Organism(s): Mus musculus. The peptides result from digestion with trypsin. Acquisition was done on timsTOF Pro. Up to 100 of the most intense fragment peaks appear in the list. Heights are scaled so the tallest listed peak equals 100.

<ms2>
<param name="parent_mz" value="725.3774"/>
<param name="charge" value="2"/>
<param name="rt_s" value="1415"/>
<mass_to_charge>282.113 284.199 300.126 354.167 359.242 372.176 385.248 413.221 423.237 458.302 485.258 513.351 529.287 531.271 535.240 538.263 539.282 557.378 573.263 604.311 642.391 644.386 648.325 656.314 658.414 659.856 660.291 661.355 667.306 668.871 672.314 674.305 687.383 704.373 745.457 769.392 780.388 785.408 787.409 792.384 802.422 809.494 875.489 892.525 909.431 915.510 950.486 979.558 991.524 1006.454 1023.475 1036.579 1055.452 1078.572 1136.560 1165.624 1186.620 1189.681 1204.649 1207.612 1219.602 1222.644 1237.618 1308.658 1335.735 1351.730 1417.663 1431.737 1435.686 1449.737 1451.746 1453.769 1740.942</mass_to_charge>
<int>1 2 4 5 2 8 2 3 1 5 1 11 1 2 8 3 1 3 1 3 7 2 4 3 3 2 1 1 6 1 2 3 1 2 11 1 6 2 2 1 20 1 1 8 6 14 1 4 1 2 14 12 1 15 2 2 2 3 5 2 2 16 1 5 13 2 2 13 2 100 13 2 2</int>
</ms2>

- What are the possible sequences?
  [Formyl]-ITEYLC[Carbamidomethyl]EPLRK (confidence 85%)

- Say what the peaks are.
  1449.737 (precursor), 802.422 (y6), 1078.572 (y8), 915.510 (y7), 513.351 (y4), 535.240 (b4), 372.176 (b3), 642.391 (y5), 1308.658 (y10), 354.167 (b3-H2O), 648.325 (b5), 604.311 (y9++), 1207.612 (y9), 531.271 (y8-NH3++)